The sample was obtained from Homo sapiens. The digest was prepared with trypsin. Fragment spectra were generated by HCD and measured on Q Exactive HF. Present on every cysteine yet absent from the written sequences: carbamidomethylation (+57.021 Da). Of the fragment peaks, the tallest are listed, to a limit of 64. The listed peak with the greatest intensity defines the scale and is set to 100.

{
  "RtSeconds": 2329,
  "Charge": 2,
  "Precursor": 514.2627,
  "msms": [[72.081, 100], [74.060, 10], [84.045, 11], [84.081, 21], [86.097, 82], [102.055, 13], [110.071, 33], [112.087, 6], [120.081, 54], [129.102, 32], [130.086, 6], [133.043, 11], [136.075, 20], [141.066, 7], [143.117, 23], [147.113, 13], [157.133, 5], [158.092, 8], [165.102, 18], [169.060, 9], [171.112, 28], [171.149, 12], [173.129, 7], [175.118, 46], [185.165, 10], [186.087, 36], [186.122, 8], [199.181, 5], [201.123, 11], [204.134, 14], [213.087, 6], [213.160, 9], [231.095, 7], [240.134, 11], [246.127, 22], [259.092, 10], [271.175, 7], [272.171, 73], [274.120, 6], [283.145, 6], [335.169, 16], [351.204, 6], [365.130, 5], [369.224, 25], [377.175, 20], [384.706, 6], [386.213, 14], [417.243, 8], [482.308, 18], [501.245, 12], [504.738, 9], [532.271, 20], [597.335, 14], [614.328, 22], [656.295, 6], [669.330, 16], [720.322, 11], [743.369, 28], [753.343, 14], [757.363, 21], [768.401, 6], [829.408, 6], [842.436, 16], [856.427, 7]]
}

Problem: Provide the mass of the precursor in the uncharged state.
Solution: Multiplying (m/z − 1.00728) by 2 gives a neutral mass of 1026.511 Da.

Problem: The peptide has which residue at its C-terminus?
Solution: Arginine [R].

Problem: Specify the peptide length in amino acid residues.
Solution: Number of residues: 8.

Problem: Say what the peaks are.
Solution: 175.118 is y1, 501.245 is y3, 614.328 is y4, 743.369 is y5, 842.436 is y6, 186.087 is b2, 169.060 is b2-NH3, 158.092 is a2, 72.081 is imm V, 84.045 is imm E-H2O, 86.097 is imm L/I, 102.055 is imm E, 112.087 is imm R-NH3, 136.075 is imm Y

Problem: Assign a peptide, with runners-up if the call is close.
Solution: ANVELYYR
ID confidence: 0.99

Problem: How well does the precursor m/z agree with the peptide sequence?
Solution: The mass error is -2.5 ppm, as the calculated m/z is 514.2640.

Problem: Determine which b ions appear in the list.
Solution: b2.

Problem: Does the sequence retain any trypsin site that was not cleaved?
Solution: None present.

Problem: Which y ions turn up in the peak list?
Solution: y1, y3, y4, y5 and y6.